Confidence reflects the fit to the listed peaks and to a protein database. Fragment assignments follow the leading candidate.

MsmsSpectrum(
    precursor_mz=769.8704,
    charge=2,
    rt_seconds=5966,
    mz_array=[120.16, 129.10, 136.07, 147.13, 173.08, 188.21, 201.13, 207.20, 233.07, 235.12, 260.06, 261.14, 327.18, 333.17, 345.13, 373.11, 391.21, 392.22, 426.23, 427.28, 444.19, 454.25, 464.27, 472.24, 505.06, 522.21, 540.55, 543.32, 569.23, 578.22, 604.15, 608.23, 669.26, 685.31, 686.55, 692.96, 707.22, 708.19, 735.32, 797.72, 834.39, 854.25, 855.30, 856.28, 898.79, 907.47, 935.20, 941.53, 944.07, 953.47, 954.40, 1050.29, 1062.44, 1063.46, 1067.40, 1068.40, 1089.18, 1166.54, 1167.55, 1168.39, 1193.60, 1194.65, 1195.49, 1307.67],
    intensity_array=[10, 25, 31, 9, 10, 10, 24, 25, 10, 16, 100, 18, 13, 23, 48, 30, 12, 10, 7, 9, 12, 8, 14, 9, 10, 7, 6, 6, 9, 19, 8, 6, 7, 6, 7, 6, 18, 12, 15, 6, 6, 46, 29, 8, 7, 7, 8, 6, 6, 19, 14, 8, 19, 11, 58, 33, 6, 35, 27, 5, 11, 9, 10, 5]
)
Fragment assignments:
mz,ion
120.16,imm(F)
129.10,y1-H2O
147.13,y1
260.06,b3
333.17,y2
345.13,a4
373.11,b4
444.19,a5
454.25,b5-H2O
464.27,y3
472.24,b5
569.23,b6-NH3
578.22,y4
685.31,b7
707.22,y5
854.25,y6
855.30,y6+i
953.47,y7
954.40,y7+i
1067.40,y8
1068.40,y8+i
1166.54,y9
1167.55,y9+i
Proposed peptide: SGDIVNVFENMWK
Reliability: 99%
Precursor error: +1.8 ppm | Bond coverage: 10 of 12

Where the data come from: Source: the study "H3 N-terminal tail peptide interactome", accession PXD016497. Source species: Xenopus laevis. Proteins were digested with trypsin. Instrument = Orbitrap Fusion; fragmentation = HCD. Fragment tolerance: 0.5 m/z.